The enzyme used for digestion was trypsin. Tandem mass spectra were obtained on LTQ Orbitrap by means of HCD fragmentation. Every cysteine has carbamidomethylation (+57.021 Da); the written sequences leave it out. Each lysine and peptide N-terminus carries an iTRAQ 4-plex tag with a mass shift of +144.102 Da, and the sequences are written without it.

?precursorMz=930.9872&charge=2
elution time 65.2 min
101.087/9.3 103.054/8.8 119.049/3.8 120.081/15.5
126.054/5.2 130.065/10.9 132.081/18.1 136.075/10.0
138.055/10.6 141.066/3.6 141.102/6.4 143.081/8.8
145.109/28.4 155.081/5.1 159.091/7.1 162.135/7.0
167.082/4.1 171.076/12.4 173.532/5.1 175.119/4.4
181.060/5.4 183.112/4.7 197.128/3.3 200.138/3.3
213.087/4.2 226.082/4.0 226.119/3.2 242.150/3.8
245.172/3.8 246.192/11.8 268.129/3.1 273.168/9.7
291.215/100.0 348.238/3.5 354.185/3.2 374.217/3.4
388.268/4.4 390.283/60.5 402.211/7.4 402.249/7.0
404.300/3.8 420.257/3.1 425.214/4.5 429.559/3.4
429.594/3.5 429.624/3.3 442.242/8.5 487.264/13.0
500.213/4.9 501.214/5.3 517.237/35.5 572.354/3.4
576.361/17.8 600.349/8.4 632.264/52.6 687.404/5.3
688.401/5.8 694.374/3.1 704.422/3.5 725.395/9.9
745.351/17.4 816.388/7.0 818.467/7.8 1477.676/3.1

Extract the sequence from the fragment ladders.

Precursor record: m/z 930.9872 | charge 2+ | neutral mass 1859.960 Da.

y ladder (C-terminus first), start = water + proton (19.018):
y1 291.215: +272.197 = K(+144.10)
y2 390.283: +99.068 = V
y3 576.361: +186.078 = W
y4 704.422: +128.061 = Q
y5 818.467: +114.045 = N
Intact peptide (MH+) less the final y ion: 1042.50 = a gap (residues unknown)

With a proton (1.007) as the starting point, the b ladder from the N-terminus reads:
b1 273.168: +272.161 = Q with the terminal +144.10
b2 402.211: +129.043 = E
b3 517.237: +115.026 = D
b4 632.264: +115.027 = D
b5 745.351: +113.087 = L/I
b6 816.388: +71.037 = A

Joining the ladders at b 816.388 and y 818.467: 227.12 = a gap that fits A + R, or L/I + N, or Q + V (order open)

Combined: QEDDLA(227.12 Da)NQWVK. These steps give only the mass of each gap. Each L may be isoleucine.

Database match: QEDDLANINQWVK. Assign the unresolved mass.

227.12 = NI (calculated 227.127)
Its calculated mass is 1859.962 Da, and the precursor gives 1859.960.

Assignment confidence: very high, 99%
What each peak is:
291.22 y1+
390.28 y2+
576.36 y3+
704.42 y4+
818.47 y5+
273.17 b1+
402.21 b2+
517.24 b3+
632.26 b4+
745.35 b5+
816.39 b6+
500.21 b3-NH3+
245.17 a1+
374.22 a2+
159.09 immonium W
145.11 tag ion